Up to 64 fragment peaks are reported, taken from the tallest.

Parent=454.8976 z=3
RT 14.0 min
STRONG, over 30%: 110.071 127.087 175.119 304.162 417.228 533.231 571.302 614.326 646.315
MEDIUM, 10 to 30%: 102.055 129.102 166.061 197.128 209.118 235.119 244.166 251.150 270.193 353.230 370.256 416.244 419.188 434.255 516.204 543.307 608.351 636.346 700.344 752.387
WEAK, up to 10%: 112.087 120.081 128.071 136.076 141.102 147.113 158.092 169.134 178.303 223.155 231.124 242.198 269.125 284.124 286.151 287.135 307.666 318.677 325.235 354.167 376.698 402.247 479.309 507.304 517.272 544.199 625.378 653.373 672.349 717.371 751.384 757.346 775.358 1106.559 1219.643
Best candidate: no reliable match
Measured neutral mass: 1361.671 Da

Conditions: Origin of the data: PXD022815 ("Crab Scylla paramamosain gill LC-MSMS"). Sample source (organism): Scylla paramamosain. The digestion used trypsin. The measurements used Orbitrap Fusion Lumos as the mass spectrometer and HCD for fragmentation.